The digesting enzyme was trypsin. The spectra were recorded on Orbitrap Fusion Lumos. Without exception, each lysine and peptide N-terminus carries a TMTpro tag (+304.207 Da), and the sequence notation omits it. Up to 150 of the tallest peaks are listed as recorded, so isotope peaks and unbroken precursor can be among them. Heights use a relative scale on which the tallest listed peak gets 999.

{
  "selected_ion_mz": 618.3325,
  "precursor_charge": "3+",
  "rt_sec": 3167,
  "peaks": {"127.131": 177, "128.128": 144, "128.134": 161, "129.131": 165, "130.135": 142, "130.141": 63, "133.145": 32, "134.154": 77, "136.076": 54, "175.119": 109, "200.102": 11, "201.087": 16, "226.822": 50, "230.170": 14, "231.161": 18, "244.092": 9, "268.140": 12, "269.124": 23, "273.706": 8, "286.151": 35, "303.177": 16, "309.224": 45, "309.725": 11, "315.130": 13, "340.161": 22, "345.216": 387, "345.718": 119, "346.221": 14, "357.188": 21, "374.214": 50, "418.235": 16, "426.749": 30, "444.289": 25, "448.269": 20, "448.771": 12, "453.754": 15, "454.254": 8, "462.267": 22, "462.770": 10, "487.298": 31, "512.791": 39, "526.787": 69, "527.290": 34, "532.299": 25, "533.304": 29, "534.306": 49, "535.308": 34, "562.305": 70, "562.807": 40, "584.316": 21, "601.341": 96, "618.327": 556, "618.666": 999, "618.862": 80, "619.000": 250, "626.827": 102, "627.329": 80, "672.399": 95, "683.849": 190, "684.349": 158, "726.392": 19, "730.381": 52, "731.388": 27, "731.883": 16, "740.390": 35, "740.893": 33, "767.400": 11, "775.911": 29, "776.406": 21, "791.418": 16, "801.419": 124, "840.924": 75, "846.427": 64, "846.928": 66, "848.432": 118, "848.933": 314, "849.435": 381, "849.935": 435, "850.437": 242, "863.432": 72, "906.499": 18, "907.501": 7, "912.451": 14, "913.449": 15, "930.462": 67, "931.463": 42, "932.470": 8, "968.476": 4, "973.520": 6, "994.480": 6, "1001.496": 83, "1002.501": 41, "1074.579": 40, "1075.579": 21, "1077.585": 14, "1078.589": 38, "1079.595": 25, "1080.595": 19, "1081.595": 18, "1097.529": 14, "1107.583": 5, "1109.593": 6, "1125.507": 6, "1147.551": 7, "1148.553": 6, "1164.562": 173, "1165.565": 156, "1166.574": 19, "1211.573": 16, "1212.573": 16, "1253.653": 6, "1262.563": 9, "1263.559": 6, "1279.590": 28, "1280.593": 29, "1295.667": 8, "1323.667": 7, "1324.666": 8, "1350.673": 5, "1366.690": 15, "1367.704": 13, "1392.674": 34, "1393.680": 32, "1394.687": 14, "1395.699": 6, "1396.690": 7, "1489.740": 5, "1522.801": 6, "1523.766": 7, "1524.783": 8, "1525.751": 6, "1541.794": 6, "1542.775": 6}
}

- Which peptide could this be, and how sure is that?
  RIDYAEAENLAQR, 0.99

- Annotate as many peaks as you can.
  reporter = 127.131, reporter = 128.128, reporter = 128.134, reporter = 129.131, reporter = 130.135, reporter = 130.141, reporter = 133.145, reporter = 134.154, imm. Y = 136.076, y1 = 175.119, int AQ = 200.102, int AE = 201.087, b1^2+ = 231.161, int EN = 244.092, y2-NH3 = 286.151, y2 = 303.177, int AEN = 315.130, b3^2+ = 345.216, b3^2+ isotope = 345.718, b3^2+ 2nd isotope = 346.221, y3-NH3 = 357.188, y3 = 374.214, b4-NH3^2+ = 418.235, b4^2+ = 426.749, b5-NH3^2+ = 453.754, b5-NH3^2+ isotope = 454.254, b5^2+ = 462.267, b5^2+ isotope = 462.770, y4 = 487.298, b6^2+ = 526.787, b6^2+ isotope = 527.290, b7^2+ = 562.305, b7^2+ isotope = 562.807, y5-NH3 = 584.316, y5 = 601.341, b8^2+ = 626.827, b8^2+ isotope = 627.329, b3-NH3 = 672.399, b9^2+ = 683.849, b9^2+ isotope = 684.349, y6 = 730.381, y6 isotope = 731.388, b10^2+ = 740.390, b10^2+ isotope = 740.893, b11-NH3^2+ = 767.400, b11^2+ = 775.911, b11^2+ isotope = 776.406, y7 = 801.419, b5-NH3 = 906.499, b5-NH3 isotope = 907.501, y8-H2O = 912.451, y8-H2O isotope = 913.449, y8 = 930.462, y8 isotope = 931.463, y8 2nd isotope = 932.470, y9 = 1001.496, y9 isotope = 1002.501, y10 = 1164.562, y10 isotope = 1165.565, y10 2nd isotope = 1166.574, y11-NH3 = 1262.563, y11-NH3 isotope = 1263.559, y11 = 1279.590, y11 isotope = 1280.593, b9 = 1366.690, b9 isotope = 1367.704, y12 = 1392.674, y12 isotope = 1393.680, y12 2nd isotope = 1394.687, y12 3rd isotope = 1395.699

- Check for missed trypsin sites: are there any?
  1 missed, following R1.

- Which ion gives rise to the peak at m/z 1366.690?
  m/z 1366.690 is assigned as b9, that is, the first 9 residues (RIDYAEAEN), charge 1+.

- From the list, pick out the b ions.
  b1, b3, b4, b5, b6, b7, b8, b9, b10 and b11.